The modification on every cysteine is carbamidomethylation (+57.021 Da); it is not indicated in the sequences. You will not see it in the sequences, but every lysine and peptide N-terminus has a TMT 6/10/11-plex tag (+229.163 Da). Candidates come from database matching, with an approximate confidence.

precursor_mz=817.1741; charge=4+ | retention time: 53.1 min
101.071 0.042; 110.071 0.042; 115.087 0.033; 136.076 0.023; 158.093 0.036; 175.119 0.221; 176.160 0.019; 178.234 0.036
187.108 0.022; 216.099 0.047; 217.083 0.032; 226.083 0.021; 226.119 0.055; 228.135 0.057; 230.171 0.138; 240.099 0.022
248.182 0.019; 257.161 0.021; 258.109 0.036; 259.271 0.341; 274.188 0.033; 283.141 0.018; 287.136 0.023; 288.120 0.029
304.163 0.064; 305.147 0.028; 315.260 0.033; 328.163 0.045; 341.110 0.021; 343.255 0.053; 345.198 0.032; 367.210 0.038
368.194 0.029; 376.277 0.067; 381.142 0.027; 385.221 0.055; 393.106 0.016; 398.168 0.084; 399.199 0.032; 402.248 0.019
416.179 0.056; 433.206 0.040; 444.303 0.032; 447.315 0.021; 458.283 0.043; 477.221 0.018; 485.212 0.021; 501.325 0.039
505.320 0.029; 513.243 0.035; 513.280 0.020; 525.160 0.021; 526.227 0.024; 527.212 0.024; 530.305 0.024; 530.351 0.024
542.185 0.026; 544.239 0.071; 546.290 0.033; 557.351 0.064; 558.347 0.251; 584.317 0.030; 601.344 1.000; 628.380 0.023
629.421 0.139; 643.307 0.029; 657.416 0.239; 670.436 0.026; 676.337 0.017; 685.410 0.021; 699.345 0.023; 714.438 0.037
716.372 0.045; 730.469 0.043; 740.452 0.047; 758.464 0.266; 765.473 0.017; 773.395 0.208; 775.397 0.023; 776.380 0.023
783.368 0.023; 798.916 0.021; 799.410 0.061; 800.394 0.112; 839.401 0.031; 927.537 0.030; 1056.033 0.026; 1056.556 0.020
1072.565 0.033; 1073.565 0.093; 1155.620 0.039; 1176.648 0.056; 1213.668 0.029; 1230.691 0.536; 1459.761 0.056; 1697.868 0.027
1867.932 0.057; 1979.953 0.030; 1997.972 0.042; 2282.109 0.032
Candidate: LTGGVTPQGDLEGNTHNDPKTELEER
Reliability: 99%
Elemental formula: C132[13C]8H227N37[15N]2O50; Error: +1.4 ppm; Intensity explained: 44%; Bond coverage: 17 of 25; Source protein: Small, acid-soluble spore protein L (sspL, Q7WY66); Protein positions: 9-34
Fragment annotation:
Q immonium	101.071
H immonium	110.071
y1-NH3	158.093
y1	175.119
int. TGG	216.099
cleaved tag	230.171
int. PQG	283.141
y2-NH3	287.136
y2	304.163
a1	315.260
b1	343.255
int. PQGD	398.168
y3-NH3	416.179
y3	433.206
b2	444.303
b3	501.325
a4	530.351
y4	546.290
b4	558.347
a5	629.421
b5	657.416
int. PKTE	685.410
a6	730.469
b6-H2O	740.452
b6	758.464
y6	776.380
y11(2+)	798.916
int. PKTELE	927.537
y16(2+)	1056.033
b10	1155.620
y8-NH3	1213.668
y8	1230.691
y10	1459.761
y12	1697.868
y15-H2O	1979.953
y15	1997.972

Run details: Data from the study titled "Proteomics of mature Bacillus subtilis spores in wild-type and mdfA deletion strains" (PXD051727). The biological source of the sample is Bacillus subtilis PY79. Conditions of this sample: strain: PY79; material: mature spores; extract: high pH reversed-phase peptide fraction; fraction: 1. Digestion: trypsin. Run on Orbitrap Fusion.